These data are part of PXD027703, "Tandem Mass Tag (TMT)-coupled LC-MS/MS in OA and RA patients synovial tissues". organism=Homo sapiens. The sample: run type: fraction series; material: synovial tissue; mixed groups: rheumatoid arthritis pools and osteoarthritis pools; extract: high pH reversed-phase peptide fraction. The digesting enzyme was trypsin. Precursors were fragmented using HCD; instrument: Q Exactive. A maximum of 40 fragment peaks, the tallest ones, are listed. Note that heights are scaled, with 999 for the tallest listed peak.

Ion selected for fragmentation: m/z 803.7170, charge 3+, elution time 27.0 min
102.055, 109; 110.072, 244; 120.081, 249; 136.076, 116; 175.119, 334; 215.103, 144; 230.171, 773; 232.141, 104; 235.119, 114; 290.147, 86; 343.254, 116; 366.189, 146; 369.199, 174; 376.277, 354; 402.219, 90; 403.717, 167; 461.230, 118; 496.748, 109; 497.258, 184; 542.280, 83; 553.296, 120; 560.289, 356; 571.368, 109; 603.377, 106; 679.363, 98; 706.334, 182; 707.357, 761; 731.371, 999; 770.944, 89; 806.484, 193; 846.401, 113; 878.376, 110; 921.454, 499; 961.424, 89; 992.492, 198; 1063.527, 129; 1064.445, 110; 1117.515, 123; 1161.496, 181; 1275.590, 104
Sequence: (+229.16)-GDGTFVDAAASAGVDDPHQHGR
Probability correct: 0.99
Formula: C98[13C]4H154N31[15N]O36; Calculated monoisotopic mass: 2408.1308 Da; Error: -0.7 ppm; Bonds covered: 15 of 21; From protein: Cartilage acidic protein 1 (CRTAC1, Q9NQ79); Location: 272-293; Organism: Homo sapiens; Observed mass: 2408.129 Da
Labelled peaks: 110.072 [imm(H)], 120.081 [imm(F)], 175.119 [y1], 215.103 [internal VD], 230.171 [whole tag], 232.141 [y2], 235.119 [internal PH], 366.189 [y6++], 369.199 [y3], 402.219 [b2], 497.258 [y4], 542.280 [b4-H2O], 560.289 [b4], 679.363 [a5], 707.357 [b5], 731.371 [y6], 846.401 [y7], 921.454 [b7], 961.424 [y8], 992.492 [b8], 1063.527 [b9], 1117.515 [y10], 1275.590 [y12]